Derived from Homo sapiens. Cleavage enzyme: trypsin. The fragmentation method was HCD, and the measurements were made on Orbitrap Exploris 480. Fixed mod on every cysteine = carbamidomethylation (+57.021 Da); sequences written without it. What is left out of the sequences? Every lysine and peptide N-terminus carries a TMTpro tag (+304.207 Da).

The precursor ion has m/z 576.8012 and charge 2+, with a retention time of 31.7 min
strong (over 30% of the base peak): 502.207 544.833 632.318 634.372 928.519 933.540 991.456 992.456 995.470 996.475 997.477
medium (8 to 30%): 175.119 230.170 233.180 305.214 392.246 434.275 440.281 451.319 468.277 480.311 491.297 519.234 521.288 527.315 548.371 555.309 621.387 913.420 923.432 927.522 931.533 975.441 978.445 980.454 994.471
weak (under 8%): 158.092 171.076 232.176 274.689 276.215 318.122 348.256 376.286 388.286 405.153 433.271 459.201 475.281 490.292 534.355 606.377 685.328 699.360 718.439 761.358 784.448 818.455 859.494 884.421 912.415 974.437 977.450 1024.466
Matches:
  SELPSCR | 98%
Modifications: only the fixed ones | Formula: C41[13C]7H82N12[15N]2O16S | Error: -4.4 ppm | Explained intensity: 21% | Cleavages seen: 5 of 6 | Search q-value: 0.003 | Protein match: Echinoderm microtubule-associated protein-like 2 (EML2, O95834) | Protein positions: 48-54 | Protein's organism: Homo sapiens | Order taken from the database: P4-S5
What each peak is: 175.12 = y1 | 519.23 = y4 | 632.32 = y5 | 761.36 = y6 | 392.25 = b1 | 521.29 = b2 | 634.37 = b3 | 818.46 = b5 | 158.09 = y1-17 | 318.12 = y2-17 | 405.15 = y3-17 | 502.21 = y4-17 | 606.38 = a3 | 305.21 = whole tag